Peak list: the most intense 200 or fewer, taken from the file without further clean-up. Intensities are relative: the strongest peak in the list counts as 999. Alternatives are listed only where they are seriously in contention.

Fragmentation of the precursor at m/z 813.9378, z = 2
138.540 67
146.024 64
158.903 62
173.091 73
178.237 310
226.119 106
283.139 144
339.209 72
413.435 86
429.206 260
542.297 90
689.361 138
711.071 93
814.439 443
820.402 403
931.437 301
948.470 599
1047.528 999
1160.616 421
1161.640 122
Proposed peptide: LAGPQLVQMFIGD[Dehydrated]GAK [probable, 85%]
Elemental formula: C74H119N19O20S
Mass error: +0.7 ppm
Share of listed intensity explained: 73%
Backbone bonds with an ion: 8 of 15
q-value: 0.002
Residues the ladder does not order: L1-P4, G12-K16
Fragment assignments: 226.12 [internal-PQ]; 283.14 [internal-GPQ]; 339.21 [b4]; 429.21 [y5]; 542.30 [y6]; 689.36 [y7]; 820.40 [y8]; 931.44 [y9-NH3]; 948.47 [y9]; 1047.53 [y10]; 1160.62 [y11]

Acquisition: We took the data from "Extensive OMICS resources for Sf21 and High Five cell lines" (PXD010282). Organisms in this study: Spodoptera frugiperda and Trichoplusia ni. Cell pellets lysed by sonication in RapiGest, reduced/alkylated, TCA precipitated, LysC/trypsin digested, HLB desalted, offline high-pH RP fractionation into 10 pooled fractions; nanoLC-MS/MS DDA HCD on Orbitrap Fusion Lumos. Recorded for this sample: strain: High Five; material: cells; extract: tryptic peptides, high pH reversed-phase prefractionated; method: MaxQuant Andromeda peak list, HCD FTMS. The protein sample was treated with trypsin for digestion. Peaks come from MaxQuant's processed lists, in which most multiply charged fragments are given as 1+.